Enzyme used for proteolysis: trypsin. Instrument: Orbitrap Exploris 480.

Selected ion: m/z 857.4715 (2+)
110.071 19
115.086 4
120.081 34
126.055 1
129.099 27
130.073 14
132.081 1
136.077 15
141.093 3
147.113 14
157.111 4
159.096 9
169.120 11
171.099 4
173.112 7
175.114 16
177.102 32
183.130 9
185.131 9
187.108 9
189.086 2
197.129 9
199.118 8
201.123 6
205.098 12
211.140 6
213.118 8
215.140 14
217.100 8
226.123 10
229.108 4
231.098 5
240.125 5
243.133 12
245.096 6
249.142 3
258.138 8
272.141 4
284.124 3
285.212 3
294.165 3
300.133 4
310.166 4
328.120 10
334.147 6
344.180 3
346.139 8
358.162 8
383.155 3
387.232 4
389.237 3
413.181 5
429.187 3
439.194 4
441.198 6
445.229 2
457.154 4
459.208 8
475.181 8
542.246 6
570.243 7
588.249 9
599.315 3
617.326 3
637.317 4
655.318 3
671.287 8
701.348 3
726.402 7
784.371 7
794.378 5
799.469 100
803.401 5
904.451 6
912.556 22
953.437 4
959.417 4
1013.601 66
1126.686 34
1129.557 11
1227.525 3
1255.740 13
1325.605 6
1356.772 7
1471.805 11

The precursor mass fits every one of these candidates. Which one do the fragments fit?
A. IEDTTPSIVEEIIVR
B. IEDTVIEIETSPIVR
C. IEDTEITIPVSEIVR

It's C: IEDTEITIPVSEIVR. b and y ions with a match: 6 for A, 6 for B and 12 for C.

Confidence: confident, 99%
Explained peaks:
| m/z | ion |
|---|---|
| 799.469 | y7 |
| 912.556 | y8 +I |
| 1013.601 | y9 +T |
| 1126.686 | y10 +I |
| 1255.740 | y11 +E |
| 1356.772 | y12 +T |
| 1471.805 | y13 +D |
| 243.133 | b2 +IE |
| 358.162 | b3 +D |
| 459.208 | b4 +T |
| 588.249 | b5 +E |
| 701.348 | b6 +I |
| 441.198 | b4-H2O |
| 570.243 | b5-H2O |
| 784.371 | b7-H2O |
| 215.140 | a2 |
| 344.180 | int. TEI |
| 445.229 | int. TEIT |